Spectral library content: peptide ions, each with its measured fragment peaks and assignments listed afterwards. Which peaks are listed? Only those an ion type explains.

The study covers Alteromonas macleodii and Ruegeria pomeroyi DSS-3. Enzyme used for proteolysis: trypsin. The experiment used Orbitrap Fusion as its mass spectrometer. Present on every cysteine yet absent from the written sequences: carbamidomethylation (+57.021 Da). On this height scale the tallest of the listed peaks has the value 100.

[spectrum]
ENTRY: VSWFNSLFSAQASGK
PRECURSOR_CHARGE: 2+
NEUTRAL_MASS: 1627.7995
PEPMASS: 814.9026
Mass|Height|Ion
159.0914|100.0|imm(W)
159.1124|7.6|a2
169.0962|5.7|b2-H2O
183.1125|10.8|internal SL-H2O
187.1071|6.5|b2
201.1228|10.5|internal SL
204.1339|9.7|y2
246.1238|7.6|internal SW-CO
256.1070|6.4|internal SW-H2O
262.1180|5.3|internal FN
274.1180|20.9|internal SW
291.1657|20.3|y3
306.1603|13.7|internal WF-CO
315.1664|6.2|internal NSL
331.1380|5.0|internal FNS-H2O
334.1536|6.2|internal WF
349.1504|4.9|internal FNS
355.1753|32.3|b3-H2O
362.2028|23.2|y4
373.1863|7.6|b3
421.1865|4.9|internal SWF
473.2389|8.5|y5-NH3
490.2627|13.0|y5
561.2983|11.6|y6
648.3294|28.3|y7
777.3876|5.2|y8-H2O
795.3975|44.8|y8
908.4835|19.6|y9
995.5147|23.2|y10
1092.5315|7.5|y11-NH3
1109.5560|32.8|y11
1239.5911|6.5|y12-NH3
1256.6179|22.5|y12
Confidence: 99%

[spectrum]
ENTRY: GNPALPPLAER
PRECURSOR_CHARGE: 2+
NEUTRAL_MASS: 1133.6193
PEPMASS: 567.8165
Mass|Height|Ion
155.0449|2.5|b2-NH3
157.1333|2.9|internal AL-CO
169.0969|30.5|internal PA
172.0713|5.3|b2
175.1187|9.5|y1
183.1488|2.1|internal LP-CO
185.1282|2.6|internal AL
211.1435|2.0|internal LP
241.1290|3.0|a3
252.0976|5.6|b3-NH3
269.1241|8.6|b3
282.1808|12.3|internal PAL
293.1711|2.2|y5++
308.1969|1.6|internal LPP
312.1661|5.1|a4
323.1345|12.9|b4-NH3
340.1610|13.2|b4
341.6972|14.6|y6++
379.2338|2.6|internal PALP
436.2188|10.2|b5-NH3
453.2454|4.2|b5
482.2845|2.6|y9++
488.2875|1.5|y4
508.2758|2.4|internal PPLAE
585.3348|10.2|y5
664.3773|2.4|y6-H2O
665.3625|5.9|y6-NH3
682.3866|100.0|y6
795.4715|16.7|y7
866.5079|7.4|y8
963.5611|7.3|y9
Confidence: 99%

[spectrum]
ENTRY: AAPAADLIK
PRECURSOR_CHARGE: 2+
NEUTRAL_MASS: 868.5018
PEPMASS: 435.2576
Mass|Height|Ion
169.0967|20.1|internal AP
199.1802|2.2|internal LI-CO
201.1228|1.7|internal DL-CO
227.1744|1.4|internal LI
229.1173|2.4|internal DL
240.1335|12.2|b3
242.1856|1.5|y2-H2O
258.1078|11.3|internal AAD
260.1962|11.1|y2
300.1545|11.7|internal ADL
342.2011|1.5|internal DLI
355.1601|42.1|internal PAAD
364.2199|100.0|y7++
371.1917|15.0|internal AADL
373.2797|13.0|y3
413.2382|3.3|internal ADLI
468.2443|42.8|internal PAADL
488.3069|5.9|y4
559.3438|30.9|y5
581.3281|7.6|internal PAADLI
630.3801|60.6|y6
727.4325|31.4|y7
Confidence: 99%

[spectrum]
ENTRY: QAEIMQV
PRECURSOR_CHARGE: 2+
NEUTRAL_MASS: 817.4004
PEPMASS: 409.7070
Mass|Height|Ion
172.1086|4.8|a2
182.0923|18.5|b2-H2O
183.0765|18.0|b2-NH3
200.1025|37.4|b2
228.1339|28.3|y2-H2O
229.1177|46.6|y2-NH3
246.1435|4.5|y2
311.1344|38.9|b3-H2O
312.1159|24.3|b3-NH3
314.1720|12.2|internal AEI
329.1449|100.0|b3
373.1896|4.4|internal IMQ
414.2319|10.9|a4
424.2183|50.9|b4-H2O
425.2030|17.7|b4-NH3
442.2283|44.9|b4
555.2613|9.5|b5-H2O
573.2719|6.2|b5
Confidence: 90%